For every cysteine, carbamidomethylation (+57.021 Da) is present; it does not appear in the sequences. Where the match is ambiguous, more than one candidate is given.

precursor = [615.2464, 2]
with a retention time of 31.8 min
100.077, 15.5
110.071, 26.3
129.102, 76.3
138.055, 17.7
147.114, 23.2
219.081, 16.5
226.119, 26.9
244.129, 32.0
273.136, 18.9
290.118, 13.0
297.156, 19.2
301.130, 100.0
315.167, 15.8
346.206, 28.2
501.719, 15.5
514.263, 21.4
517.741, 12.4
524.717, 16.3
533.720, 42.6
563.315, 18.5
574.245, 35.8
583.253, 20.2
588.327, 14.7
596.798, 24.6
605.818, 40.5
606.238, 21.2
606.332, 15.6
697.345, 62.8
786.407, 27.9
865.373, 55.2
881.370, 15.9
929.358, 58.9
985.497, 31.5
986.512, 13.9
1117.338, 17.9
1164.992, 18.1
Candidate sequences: {"YHTETEM(ox)M(ox)R": "highly likely, 90%"}
Modifications: oxidation on M7 and oxidation on M8
Calculated monoisotopic mass: 1228.4853 Da
Precursor error: -5.7 ppm
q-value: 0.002
Residues the ladder does not order: T3-R9
Explained peaks: 929.358 (y7); 533.720 (y8^2); 301.130 (b2); 865.373 (y7-64); 501.719 (y8-64^2); 524.717 (y8-18^2); 273.136 (a2); 583.253 (prec-64^2); 606.238 (prec-18^2); 110.071 (immonium H)

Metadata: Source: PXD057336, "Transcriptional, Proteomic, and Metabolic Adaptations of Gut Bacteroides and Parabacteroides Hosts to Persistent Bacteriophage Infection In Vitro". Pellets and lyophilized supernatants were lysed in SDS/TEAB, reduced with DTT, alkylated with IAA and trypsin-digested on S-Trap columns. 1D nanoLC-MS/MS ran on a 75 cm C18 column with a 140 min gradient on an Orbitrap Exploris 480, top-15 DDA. Protein cleavage by trypsin. The fragmentation method was HCD, and the measurements were made on Orbitrap Exploris 480.